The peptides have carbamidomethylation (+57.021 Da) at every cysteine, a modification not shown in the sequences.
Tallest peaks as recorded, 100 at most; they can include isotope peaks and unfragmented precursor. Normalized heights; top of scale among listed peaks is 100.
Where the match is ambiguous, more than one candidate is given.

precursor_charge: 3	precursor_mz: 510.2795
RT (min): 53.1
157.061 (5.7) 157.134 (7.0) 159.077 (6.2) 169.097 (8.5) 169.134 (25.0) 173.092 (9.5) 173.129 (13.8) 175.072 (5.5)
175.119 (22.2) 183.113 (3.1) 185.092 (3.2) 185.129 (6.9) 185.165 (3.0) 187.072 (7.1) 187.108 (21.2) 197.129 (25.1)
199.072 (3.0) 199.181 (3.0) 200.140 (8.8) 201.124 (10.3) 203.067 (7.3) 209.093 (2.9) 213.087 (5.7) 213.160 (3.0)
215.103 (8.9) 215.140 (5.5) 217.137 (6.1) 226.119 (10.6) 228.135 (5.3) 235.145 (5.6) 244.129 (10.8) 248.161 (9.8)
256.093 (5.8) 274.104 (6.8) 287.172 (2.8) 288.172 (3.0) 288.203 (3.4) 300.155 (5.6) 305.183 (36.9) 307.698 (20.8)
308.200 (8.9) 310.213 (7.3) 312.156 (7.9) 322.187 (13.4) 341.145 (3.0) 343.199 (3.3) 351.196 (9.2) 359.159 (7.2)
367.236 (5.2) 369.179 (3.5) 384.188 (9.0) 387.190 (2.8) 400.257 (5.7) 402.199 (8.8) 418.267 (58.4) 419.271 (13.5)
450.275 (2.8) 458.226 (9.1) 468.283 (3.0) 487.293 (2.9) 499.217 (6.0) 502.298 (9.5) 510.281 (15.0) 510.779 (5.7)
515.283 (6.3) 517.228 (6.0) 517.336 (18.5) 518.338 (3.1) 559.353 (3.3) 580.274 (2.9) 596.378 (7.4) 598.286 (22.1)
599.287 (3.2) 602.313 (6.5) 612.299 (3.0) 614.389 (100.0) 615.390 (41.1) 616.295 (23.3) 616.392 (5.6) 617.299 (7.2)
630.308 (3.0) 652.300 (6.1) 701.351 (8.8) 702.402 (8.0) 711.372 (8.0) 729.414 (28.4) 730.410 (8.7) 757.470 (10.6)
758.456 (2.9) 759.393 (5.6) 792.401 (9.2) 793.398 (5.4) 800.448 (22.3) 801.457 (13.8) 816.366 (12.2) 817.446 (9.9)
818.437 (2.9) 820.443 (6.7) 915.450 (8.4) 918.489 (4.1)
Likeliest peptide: VDKDGTIADPVLGTK - 99%
Formula: C66H113N17O24
Calculated mass: 1527.8144 Da
Error: +1.5 ppm
Matched intensity: 69%
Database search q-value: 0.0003
Stretches of unproven order: V1-D2, G5-T6, T14-K15
Peaks accounted for: 157.134: internal-IA-28 | 159.077: internal-GT | 169.134: internal-PV-28 | 185.092: internal-DP-28 | 185.129: internal-IA | 185.165: internal-VL-28 | 187.072: internal-AD | 187.108: a2 | 197.129: internal-PV | 201.124: y4-17^2 | 213.087: internal-DP | 213.160: internal-VL | 215.103: b2 | 215.140: internal-TI | 244.129: internal-DK | 248.161: y2 | 256.093: internal-DGT-18 | 274.104: internal-DGT | 287.172: y3-18 | 300.155: internal-IAD | 305.183: y3 | 307.698: y6^2 | 308.200: y6^2 isotope | 310.213: internal-PVL | 312.156: internal-DPV | 343.199: b3 | 359.159: internal-DKD | 367.236: internal-PVLG | 387.190: internal-DGTI | 400.257: y4-18 | 402.199: internal-KDGT | 418.267: y4 | 419.271: y4 isotope | 458.226: b4 | 468.283: internal-PVLGT | 510.281: prec^3 | 517.336: y5 | 518.338: y5 isotope | 596.378: y6-18 | 598.286: b6-18 | 599.287: b6-18 isotope | 614.389: y6 | 615.390: y6 isotope | 616.295: b6 | 616.392: y6 2nd isotope | 617.299: b6 isotope | 711.372: b7-18 | 729.414: y7 | 800.448: y8 | 801.457: y8 isotope | 915.450: b9

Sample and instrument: Sample details: organism: Thalassiosira pseudonana; strain: CCMP1335; material: whole cells; treatment: cobalt added (no zinc); time: log phase; medium: EDTA-buffered trace metal seawater medium. The digestion used trypsin. Acquisition instrument: Q Exactive.